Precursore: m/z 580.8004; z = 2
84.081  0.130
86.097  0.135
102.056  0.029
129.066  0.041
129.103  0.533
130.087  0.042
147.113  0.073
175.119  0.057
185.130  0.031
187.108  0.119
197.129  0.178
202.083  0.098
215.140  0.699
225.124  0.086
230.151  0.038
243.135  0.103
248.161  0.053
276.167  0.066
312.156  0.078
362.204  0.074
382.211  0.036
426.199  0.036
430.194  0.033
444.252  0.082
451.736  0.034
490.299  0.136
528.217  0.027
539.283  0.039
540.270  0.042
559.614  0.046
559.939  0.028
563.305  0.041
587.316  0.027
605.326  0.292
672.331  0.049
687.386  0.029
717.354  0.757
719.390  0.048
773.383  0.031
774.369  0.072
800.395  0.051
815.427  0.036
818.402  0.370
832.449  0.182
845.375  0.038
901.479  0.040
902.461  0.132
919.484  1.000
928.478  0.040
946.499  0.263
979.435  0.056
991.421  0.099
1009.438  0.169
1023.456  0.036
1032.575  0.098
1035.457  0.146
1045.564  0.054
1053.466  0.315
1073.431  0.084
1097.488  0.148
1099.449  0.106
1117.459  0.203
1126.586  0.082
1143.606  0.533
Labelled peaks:
175.119 y1 +R
276.167 y2 +T
717.354 y6
818.402 y7 +T
946.499 y8 +K
1045.564 y9 +V
800.395 y7-H2O
928.478 y8-H2O
187.108 a2
84.081 immonium K-NH3
102.056 immonium E
Plausible peptides: {"DVKTPNTETR": "99%"}
Mods: none; Chemical formula: C47H81N15O19; Intensity explained: 22%; Bond coverage: 6 of 9; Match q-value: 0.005; Protein: Cytoskeleton-associated protein 2 (CKAP2, Q8WWK9); Position in protein: 576-585
Further peaks fit a co-eluting peptide: EISNIDKNTK, 2+, precursor 581.31. Ions: y1 147.113, b2 243.135, y2 248.161, y3 362.204, y4 490.299, y5 605.326, y7 832.449, y8 919.484, y9 1032.575

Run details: Origin (species): Homo sapiens. The sample: extract: MHC class I immunoprecipitated peptides. Which protease was used? None; the peptides were measured undigested. The instrument used was orbitrap.